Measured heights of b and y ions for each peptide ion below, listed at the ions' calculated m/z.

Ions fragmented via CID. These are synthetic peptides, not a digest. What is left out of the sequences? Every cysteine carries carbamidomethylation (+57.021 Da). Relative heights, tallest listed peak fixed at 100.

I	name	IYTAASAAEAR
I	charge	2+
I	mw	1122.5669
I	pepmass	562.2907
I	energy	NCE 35
质荷比, 相对强度 [%], 归属
175.119, 12.0, y1
246.156, 14.0, y2
277.155, 32.0, b2
338.175, 2.0, y7^2+
375.199, 20.0, y3
378.202, 16.0, b3
424.217, 8.0, y9^2+
446.236, 44.0, y4
449.239, 10.0, b4
505.749, 24.0, y10^2+
517.273, 44.0, y5
520.277, 32.0, b5
604.305, 60.0, y6
607.309, 12.0, b6
675.342, 46.0, y7
678.346, 18.0, b7
746.379, 32.0, y8
749.383, 14.0, b8
847.427, 100.0, y9
878.425, 8.0, b9
949.463, 10.0, b10
1010.490, 4.0, y10
END

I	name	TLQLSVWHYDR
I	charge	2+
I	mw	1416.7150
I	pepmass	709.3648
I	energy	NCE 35
质荷比, 相对强度 [%], 归属
215.139, 3.0, b2
290.146, 4.0, y2
343.198, 12.0, b3
388.677, 1.0, y5^2+
438.212, 4.0, y6^2+
453.209, 22.0, y3
456.282, 9.0, b4
481.728, 2.0, y7^2+
538.270, 6.0, y8^2+
543.314, 4.0, b5
590.268, 47.0, y4
602.299, 42.0, y9^2+
622.309, 7.0, b10^2+
642.382, 5.0, b6
658.841, 11.0, y10^2+
776.347, 100.0, y5
828.461, 6.0, b7
875.416, 37.0, y6
962.448, 87.0, y7
965.520, 14.0, b8
1075.532, 49.0, y8
1128.584, 7.0, b9
1203.591, 17.0, y9
1243.611, 16.0, b10
END

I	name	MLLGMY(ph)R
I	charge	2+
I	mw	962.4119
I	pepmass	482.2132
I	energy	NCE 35
质荷比, 相对强度 [%], 归属
175.119, 3.0, y1
245.132, 48.0, b2
358.216, 26.0, b3
360.151, 23.0, y5^2+
415.237, 4.0, b4
416.693, 7.0, y6^2+
418.149, 11.0, y2
546.278, 4.0, b5
549.189, 9.0, y3
606.211, 74.0, y4
719.295, 100.0, y5
789.307, 2.0, b6
832.379, 7.0, y6
END

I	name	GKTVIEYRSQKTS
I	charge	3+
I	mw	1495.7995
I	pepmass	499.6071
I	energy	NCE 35
质荷比, 相对强度 [%], 归属
186.124, 18.6, b2
287.171, 2.1, b3
353.696, 3.1, y6^2+
386.240, 3.1, b4
435.227, 34.0, y7^2+
463.251, 1.0, y4
474.269, 2.1, b8^2+
556.291, 25.8, y9^2+
605.825, 52.6, y10^2+
628.366, 4.1, b6
656.349, 100.0, y11^2+
706.384, 5.2, y6
869.448, 4.1, y7
998.490, 3.1, y8
1111.574, 2.1, y9
END

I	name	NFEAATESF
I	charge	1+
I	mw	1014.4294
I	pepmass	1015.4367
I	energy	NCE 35
质荷比, 相对强度 [%], 归属
391.161, 8.8, b3
462.198, 15.8, b4
483.209, 5.3, y4
533.235, 40.4, b5
554.246, 14.0, y5
625.283, 21.1, y6
634.283, 36.8, b6
754.325, 17.5, y7
763.326, 98.2, b7
850.358, 100.0, b8
901.394, 3.5, y8
END

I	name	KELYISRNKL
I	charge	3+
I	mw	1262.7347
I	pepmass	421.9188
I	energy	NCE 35
质荷比, 相对强度 [%], 归属
132.102, 3.0, y1
309.190, 1.0, y5^2+
365.732, 15.0, y6^2+
367.708, 3.0, b6^2+
371.229, 100.0, b3
374.240, 2.0, y3
447.264, 5.0, y7^2+
502.780, 2.0, b8^2+
503.806, 24.0, y8^2+
530.341, 2.0, y4
534.292, 3.0, b4
566.827, 24.0, b9^2+
568.327, 41.0, y9^2+
617.373, 6.0, y5
730.457, 3.0, y6
END

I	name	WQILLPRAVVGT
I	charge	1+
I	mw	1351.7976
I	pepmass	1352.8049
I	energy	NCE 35
质荷比, 相对强度 [%], 归属
428.229, 12.0, b3
541.313, 20.0, b4
602.362, 2.0, y6
654.397, 16.0, b5
699.415, 67.0, y7
751.450, 3.0, b6
812.499, 22.0, y8
907.551, 64.0, b7
925.583, 33.0, y9
978.588, 24.0, b8
1038.667, 25.0, y10
1077.657, 26.0, b9
1166.726, 8.0, y11
1176.725, 29.0, b10
1233.747, 100.0, b11
END

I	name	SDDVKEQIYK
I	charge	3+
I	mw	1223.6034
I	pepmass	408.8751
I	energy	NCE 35
质荷比, 相对强度 [%], 归属
147.113, 5.0, y1
203.066, 15.0, b2
276.163, 2.0, y4^2+
310.176, 7.0, y2
318.093, 10.0, b3
337.653, 4.0, b6^2+
340.684, 3.0, y5^2+
401.682, 2.0, b7^2+
417.162, 1.0, b4
423.260, 4.0, y3
454.266, 39.0, y7^2+
458.225, 4.0, b8^2+
511.779, 100.0, y8^2+
539.756, 11.0, b9^2+
545.257, 2.0, b5
551.319, 2.0, y4
569.293, 26.0, y9^2+
674.299, 1.0, b6
680.361, 4.0, y5
END

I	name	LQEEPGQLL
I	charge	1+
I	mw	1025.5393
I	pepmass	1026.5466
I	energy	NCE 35
质荷比, 相对强度 [%], 归属
500.235, 3.0, b4
527.319, 100.0, y5
654.309, 4.0, b6
656.361, 7.0, y6
782.368, 29.0, b7
785.404, 6.0, y7
895.452, 65.0, b8
913.463, 2.0, y8
END

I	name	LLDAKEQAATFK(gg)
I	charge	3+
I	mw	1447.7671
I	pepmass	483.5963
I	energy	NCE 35
质荷比, 相对强度 [%], 归属
227.175, 12.0, b2
261.156, 5.0, y1
342.202, 2.0, b3
408.224, 5.0, y2
413.239, 1.0, b4
435.240, 2.0, b8^2+
470.759, 2.0, b9^2+
509.272, 6.0, y3
518.775, 2.0, y8^2+
521.282, 2.0, b10^2+
554.293, 3.0, y9^2+
580.309, 2.0, y4
594.817, 1.0, b11^2+
611.807, 100.0, y10^2+
668.349, 10.0, y11^2+
END

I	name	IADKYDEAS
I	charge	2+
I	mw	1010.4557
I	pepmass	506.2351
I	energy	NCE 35
质荷比, 相对强度 [%], 归属
177.087, 1.5, y2
185.128, 14.9, b2
300.155, 1.5, b3
306.130, 1.5, y3
356.661, 3.0, y6^2+
414.175, 3.0, y7^2+
418.195, 6.0, b7^2+
421.157, 3.0, y4
428.250, 40.3, b4
453.714, 100.0, b8^2+
584.220, 3.0, y5
591.314, 3.0, b5
706.341, 7.5, b6
712.315, 6.0, y6
827.342, 55.2, y7
835.383, 25.4, b7
898.379, 13.4, y8
906.420, 44.8, b8
END

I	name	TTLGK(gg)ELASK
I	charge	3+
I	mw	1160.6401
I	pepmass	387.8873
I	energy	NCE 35
质荷比, 相对强度 [%], 归属
147.113, 2.0, y1
203.103, 16.0, b2
209.637, 2.0, y4^2+
234.145, 4.0, y2
274.158, 2.0, y5^2+
305.182, 14.0, y3
308.177, 5.0, b5^2+
316.187, 1.0, b3
372.698, 8.0, b6^2+
373.208, 7.0, b4
395.227, 2.0, y6^2+
418.266, 9.0, y4
423.738, 16.0, y7^2+
429.240, 8.0, b7^2+
464.759, 2.0, b8^2+
480.280, 100.0, y8^2+
508.275, 2.0, b9^2+
530.803, 8.0, y9^2+
547.309, 7.0, y5
615.346, 3.0, b5
END

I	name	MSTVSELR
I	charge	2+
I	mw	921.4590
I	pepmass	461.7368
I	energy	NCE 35
质荷比, 相对强度 [%], 归属
175.119, 10.0, y1
219.080, 34.0, b2
288.203, 24.0, y2
302.177, 17.0, y5^2+
320.127, 7.0, b3
352.701, 13.0, y6^2+
396.217, 2.0, y7^2+
417.246, 23.0, y3
419.196, 26.0, b4
504.278, 100.0, y4
506.228, 4.0, b5
603.346, 39.0, y5
635.271, 5.0, b6
704.394, 89.0, y6
748.355, 4.0, b7
791.426, 46.0, y7
END

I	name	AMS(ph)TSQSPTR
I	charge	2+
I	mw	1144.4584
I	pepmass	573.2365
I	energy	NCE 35
质荷比, 相对强度 [%], 归属
175.119, 12.0, y1
203.085, 12.0, b2
276.167, 3.0, y2
370.083, 11.0, b3
373.219, 96.0, y3
460.251, 100.0, y4
471.131, 2.0, b4
472.198, 10.0, y8^2+
537.718, 13.0, y9^2+
558.163, 10.0, b5
588.310, 57.0, y5
675.342, 71.0, y6
686.221, 18.0, b6
773.254, 9.0, b7
776.390, 21.0, y7
943.388, 48.0, y8
971.354, 2.0, b9
END